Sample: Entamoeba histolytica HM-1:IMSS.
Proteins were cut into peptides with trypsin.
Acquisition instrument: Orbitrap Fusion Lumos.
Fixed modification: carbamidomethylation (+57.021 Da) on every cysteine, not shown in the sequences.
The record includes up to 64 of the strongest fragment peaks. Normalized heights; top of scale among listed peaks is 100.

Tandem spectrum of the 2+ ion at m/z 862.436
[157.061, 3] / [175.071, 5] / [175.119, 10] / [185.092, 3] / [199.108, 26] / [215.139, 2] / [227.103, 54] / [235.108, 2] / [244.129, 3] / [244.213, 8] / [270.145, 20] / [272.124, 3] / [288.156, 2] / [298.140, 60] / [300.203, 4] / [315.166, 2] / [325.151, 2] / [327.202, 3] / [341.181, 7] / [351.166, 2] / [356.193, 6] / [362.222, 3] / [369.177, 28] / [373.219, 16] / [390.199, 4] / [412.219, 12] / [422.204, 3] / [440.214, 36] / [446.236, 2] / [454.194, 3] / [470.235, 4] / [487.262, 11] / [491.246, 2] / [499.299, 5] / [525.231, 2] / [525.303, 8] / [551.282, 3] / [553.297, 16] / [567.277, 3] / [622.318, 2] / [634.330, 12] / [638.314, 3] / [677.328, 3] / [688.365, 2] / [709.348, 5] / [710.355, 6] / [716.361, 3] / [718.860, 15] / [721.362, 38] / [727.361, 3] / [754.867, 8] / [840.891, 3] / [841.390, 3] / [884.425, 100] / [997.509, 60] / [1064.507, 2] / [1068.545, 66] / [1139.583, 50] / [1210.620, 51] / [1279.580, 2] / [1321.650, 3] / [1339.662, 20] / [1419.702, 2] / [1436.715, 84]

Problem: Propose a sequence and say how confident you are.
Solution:
1. SSIPEAAAIYSFNPTR	99%

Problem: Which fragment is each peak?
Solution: 157.061 -> b(2)-H2O, 175.071 -> b(2), 175.119 -> y(1), 199.108 -> internal-PT, 227.103 -> internal-PE, 235.108 -> internal-SF, 270.145 -> b(3)-H2O, 272.124 -> internal-EAA, 288.156 -> b(3), 298.140 -> internal-PEA, 327.202 -> internal-AAAI, 356.193 -> y(3)-NH3, 369.177 -> internal-PEAA, 373.219 -> y(3), 440.214 -> internal-PEAAA, 470.235 -> y(4)-NH3, 487.262 -> y(4), 553.297 -> internal-PEAAAI, 567.277 -> b(6)-H2O, 634.330 -> y(5), 638.314 -> b(7)-H2O, 709.348 -> b(8)-H2O, 710.355 -> y(13)-NH3^2+, 718.860 -> y(13)^2+, 721.362 -> y(6), 727.361 -> b(8), 884.425 -> y(7), 997.509 -> y(8), 1068.545 -> y(9), 1139.583 -> y(10), 1210.620 -> y(11), 1321.650 -> y(12)-H2O, 1339.662 -> y(12), 1436.715 -> y(13)

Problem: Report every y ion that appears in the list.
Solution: y1, y3, y4, y5, y6, y7, y8, y9, y10, y11, y12 and y13.

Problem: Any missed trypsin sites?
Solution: It has none.

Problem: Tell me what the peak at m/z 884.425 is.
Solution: The peak at m/z 884.425 is y(7): the last 7 residues (YSFNPTR), charge 1+.